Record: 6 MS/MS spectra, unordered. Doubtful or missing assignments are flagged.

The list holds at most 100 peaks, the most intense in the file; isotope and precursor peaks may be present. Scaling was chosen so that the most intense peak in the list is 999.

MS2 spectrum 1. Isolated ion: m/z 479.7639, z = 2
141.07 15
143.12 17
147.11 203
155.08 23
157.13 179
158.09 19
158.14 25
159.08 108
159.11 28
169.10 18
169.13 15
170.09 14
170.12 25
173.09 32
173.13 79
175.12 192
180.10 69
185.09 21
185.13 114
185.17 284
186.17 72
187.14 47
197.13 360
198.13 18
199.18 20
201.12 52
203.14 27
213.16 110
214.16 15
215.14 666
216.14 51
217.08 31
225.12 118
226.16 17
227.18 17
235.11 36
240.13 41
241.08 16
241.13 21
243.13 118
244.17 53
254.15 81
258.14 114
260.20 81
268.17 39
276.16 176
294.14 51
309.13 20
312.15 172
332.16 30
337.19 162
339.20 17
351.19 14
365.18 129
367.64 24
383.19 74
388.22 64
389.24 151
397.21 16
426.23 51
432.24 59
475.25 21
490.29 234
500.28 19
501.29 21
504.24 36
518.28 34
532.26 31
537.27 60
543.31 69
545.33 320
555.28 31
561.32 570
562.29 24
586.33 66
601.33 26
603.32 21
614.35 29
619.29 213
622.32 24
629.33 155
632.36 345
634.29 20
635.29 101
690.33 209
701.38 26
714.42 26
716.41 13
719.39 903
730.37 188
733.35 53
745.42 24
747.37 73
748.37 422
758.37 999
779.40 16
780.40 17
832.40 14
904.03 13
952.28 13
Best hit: EKSAGPEIK (confidence 90%)
Chemical formula: C41H71N11O15; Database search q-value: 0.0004; Measured neutral mass: 957.513 Da; Stretches of unproven order: E1-K2, G5-P6
Fragment annotation: 147.11 = y1; 240.13 = b2-18; 258.14 = b2; 260.20 = y2; 351.19 = y7^2+; 389.24 = y3; 543.31 = y5; 614.35 = y6; 701.38 = y7

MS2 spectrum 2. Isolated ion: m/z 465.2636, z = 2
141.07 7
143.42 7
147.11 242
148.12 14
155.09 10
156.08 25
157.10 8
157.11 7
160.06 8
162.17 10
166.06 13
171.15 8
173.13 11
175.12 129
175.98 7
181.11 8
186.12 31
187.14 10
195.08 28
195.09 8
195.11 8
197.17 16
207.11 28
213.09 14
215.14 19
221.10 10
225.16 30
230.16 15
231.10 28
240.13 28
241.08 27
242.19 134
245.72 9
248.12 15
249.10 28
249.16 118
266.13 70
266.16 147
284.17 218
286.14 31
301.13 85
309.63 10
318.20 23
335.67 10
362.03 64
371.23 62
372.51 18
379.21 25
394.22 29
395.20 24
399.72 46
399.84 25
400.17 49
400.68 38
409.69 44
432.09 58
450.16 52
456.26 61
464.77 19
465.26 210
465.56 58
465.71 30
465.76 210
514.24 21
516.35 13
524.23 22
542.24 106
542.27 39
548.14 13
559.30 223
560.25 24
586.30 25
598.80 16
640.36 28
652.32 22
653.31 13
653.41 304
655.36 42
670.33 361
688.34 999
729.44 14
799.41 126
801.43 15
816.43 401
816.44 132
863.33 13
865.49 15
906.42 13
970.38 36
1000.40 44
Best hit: LKEFQHK (confidence 95%)
Chemical formula: C43H68N12O11; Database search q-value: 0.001; Measured neutral mass: 928.513 Da; Stretches of unproven order: F4-Q5
Fragment annotation: 147.11 = y1; 148.12 = y1 M+1; 225.16 = b2-17; 242.19 = b2; 266.13 = internal QH; 266.16 = y2-18; 284.17 = y2; 335.67 = y5-18^2+; 371.23 = b3; 394.22 = y3-18; 395.20 = y3-17; 399.72 = y6-18^2+; 456.26 = precursor-18^2+; 465.26 = precursor^2+; 465.76 = precursor^2+ M+1; 542.24 = internal EFQH; 542.27 = y4-17; 559.30 = y4; 670.33 = y5-18; 688.34 = y5; 799.41 = y6-17; 816.43 = y6

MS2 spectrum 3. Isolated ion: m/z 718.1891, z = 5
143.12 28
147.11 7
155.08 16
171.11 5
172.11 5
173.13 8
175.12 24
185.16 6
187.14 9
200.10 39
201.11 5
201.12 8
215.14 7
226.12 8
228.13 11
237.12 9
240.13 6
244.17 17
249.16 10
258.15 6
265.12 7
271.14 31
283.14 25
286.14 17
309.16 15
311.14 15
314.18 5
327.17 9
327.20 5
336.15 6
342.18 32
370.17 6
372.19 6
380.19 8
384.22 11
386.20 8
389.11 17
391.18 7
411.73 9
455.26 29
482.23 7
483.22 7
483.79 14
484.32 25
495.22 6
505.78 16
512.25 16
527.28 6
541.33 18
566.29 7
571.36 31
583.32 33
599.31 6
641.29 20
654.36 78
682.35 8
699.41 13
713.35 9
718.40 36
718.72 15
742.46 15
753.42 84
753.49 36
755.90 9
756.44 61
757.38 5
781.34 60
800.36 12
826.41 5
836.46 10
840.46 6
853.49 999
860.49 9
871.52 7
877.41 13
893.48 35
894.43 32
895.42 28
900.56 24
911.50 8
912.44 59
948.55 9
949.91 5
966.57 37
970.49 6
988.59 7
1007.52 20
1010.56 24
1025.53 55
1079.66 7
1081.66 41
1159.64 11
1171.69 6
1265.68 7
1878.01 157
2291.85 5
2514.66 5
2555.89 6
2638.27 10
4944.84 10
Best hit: AQAALQAVSAVQSGNLSLPGATANEGTLLPGQSPVLR (confidence 90%)
Chemical formula: C154H260N46O52; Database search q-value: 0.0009; Measured neutral mass: 3585.909 Da; Stretches of unproven order: A1-Q2, Q12-L18, P19-T27, P34-L36
Fragment annotation: 143.12 = internal AV-28; 155.08 = internal PG; 171.11 = internal AV; 172.11 = a2; 173.13 = internal LS-28; 175.12 = y1; 187.14 = internal TL-28; 200.10 = b2; 201.11 = b2 M+1; 201.12 = internal LS; 215.14 = internal TL; 226.12 = internal PGA; 228.13 = internal VQ; 240.13 = internal AVS-18; 258.15 = internal AVS; 271.14 = b3; 283.14 = internal PGQ; 314.18 = a4; 327.17 = internal PGAT; 342.18 = b4; 370.17 = internal PGQS; 372.19 = internal VQSG; 384.22 = internal QAAL; 386.20 = internal QAVS; 455.26 = b5; 483.79 = y9^2+; 484.32 = y4; 512.25 = internal PGATAN; 566.29 = b6-17; 571.36 = y5; 583.32 = b6; 654.36 = b7; 699.41 = y6; 753.42 = b8; 756.44 = y7; 836.46 = y8-17; 840.46 = b9; 853.49 = y8; 893.48 = b10-18; 911.50 = b10; 966.57 = y9; 1010.56 = b11; 1079.66 = y10; 1878.01 = y19

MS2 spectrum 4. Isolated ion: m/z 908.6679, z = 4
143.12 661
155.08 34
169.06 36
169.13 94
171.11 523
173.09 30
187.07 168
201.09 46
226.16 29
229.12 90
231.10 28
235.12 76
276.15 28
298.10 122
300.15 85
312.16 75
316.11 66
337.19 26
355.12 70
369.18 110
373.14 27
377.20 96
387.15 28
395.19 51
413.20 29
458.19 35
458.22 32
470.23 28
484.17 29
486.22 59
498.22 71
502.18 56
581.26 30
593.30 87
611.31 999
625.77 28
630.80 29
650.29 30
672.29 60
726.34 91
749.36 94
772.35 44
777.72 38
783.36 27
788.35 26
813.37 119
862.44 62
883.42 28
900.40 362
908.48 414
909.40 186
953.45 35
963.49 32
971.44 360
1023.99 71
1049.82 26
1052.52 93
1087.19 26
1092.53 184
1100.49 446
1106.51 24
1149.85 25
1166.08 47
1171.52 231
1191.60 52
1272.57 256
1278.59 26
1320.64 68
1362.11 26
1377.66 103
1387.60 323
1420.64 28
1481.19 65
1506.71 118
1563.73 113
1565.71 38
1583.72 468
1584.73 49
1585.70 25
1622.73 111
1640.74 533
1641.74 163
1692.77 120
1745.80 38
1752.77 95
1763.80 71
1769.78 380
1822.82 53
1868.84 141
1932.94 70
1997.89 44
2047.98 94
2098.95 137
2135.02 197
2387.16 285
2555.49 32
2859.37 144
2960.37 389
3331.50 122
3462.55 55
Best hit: AVEGEGEPAAAHSDVLTEVEGPVDTAEASSDPHTEK (confidence 99%)
Chemical formula: C151H235N41O63; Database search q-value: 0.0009; Measured neutral mass: 3630.642 Da; Stretches of unproven order: A1-V2, G4-E5, G6-E7, P8-V15, P22-V23, P32-H33, E35-K36
Fragment annotation: 143.12 = a2; 155.08 = internal GP; 169.06 = internal EG-18; 171.11 = b2; 173.09 = internal TA; 187.07 = internal EG; 201.09 = internal AE; 229.12 = internal VE; 231.10 = internal TE; 235.12 = internal PH; 276.15 = y2; 298.10 = internal EGE-18; 300.15 = b3; 312.16 = internal PVD; 316.11 = internal EGE; 369.18 = internal EPAA; 373.14 = internal EGEG; 377.20 = y3; 387.15 = internal SSDP; 413.20 = internal PVDT; 458.22 = a5; 486.22 = b5; 593.30 = y5-18; 611.31 = y5; 672.29 = b7; 726.34 = y6; 783.36 = y15-18^2+; 813.37 = y7; 900.40 = y8; 971.44 = y9; 1100.49 = y10; 1106.51 = y21^2+; 1171.52 = y11; 1272.57 = y12; 1387.60 = y13; 1420.64 = b15; 1565.71 = y15-18; 1583.72 = y15; 1584.73 = y15 M+1; 1622.73 = y16-18; 1640.74 = y16; 1641.74 = y16 M+1; 1745.80 = b18-18; 1752.77 = y17-17; 1763.80 = b18; 1769.78 = y17; 1868.84 = y18; 1997.89 = y19; 2098.95 = y20; 2960.37 = y29

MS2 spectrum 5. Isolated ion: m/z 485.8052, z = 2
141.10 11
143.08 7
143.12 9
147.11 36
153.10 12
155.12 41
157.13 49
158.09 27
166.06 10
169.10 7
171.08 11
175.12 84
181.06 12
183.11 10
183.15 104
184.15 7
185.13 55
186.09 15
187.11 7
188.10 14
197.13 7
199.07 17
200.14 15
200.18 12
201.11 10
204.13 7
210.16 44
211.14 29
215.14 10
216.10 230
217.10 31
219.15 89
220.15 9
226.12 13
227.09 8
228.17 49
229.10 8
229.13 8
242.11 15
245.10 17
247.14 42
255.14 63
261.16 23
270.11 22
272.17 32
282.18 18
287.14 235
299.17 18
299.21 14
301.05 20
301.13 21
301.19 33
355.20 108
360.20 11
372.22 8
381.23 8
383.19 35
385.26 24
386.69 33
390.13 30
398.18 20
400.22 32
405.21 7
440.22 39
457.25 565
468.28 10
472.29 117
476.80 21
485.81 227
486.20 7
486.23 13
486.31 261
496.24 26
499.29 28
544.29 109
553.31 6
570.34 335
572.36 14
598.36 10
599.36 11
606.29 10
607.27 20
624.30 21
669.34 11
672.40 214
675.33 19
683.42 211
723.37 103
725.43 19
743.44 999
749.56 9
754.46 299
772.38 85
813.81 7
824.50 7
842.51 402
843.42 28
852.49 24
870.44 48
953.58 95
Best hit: KVNKEKPK (confidence 55%); alternatively another sequence or form (confidence 45%)
Measured neutral mass: 969.596 Da
Fragment annotation: 147.11 = y1; 200.18 = a2; 210.16 = b2-18; 211.14 = b2-17; 228.17 = b2; 355.20 = internal EKP; 372.22 = y6^2+; 476.80 = precursor-18^2+; 485.81 = precursor^2+; 486.31 = precursor^2+ M+1; 599.36 = b5; 725.43 = y6-18; 743.44 = y6; 824.50 = b7; 842.51 = y7

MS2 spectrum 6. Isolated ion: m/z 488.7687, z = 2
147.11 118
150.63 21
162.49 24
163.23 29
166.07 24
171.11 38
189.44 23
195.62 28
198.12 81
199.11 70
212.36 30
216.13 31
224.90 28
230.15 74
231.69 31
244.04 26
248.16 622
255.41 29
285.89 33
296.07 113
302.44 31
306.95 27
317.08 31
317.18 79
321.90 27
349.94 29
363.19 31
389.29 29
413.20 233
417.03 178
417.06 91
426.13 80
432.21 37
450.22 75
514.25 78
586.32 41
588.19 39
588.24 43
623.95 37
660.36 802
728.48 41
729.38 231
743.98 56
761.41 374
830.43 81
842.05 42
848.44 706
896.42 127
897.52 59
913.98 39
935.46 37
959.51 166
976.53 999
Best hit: KSTPLSDTK (confidence 99%)
Chemical formula: C41H73N11O16; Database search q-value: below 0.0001; Measured neutral mass: 975.523 Da; Stretches of unproven order: P4-L5
Fragment annotation: 147.11 = y1; 198.12 = b2-18; 199.11 = b2-17; 216.13 = b2; 230.15 = y2-18; 248.16 = y2; 317.18 = b3; 363.19 = y3; 413.20 = internal PLSD; 432.21 = y4-18; 450.22 = y4; 514.25 = internal PLSDT; 660.36 = y6; 729.38 = b7; 761.41 = y7; 830.43 = b8; 848.44 = y8; 976.53 = precursor

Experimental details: This one is from Mus musculus. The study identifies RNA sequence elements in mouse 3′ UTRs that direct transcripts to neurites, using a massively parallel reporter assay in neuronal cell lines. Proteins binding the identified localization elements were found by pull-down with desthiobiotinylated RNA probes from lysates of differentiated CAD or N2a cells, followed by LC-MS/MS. Cleaved with trypsin. The peptides were measured on Q Exactive HF. The peak lists were processed by MaxQuant, which moves fragments of known charge to their 1+ m/z.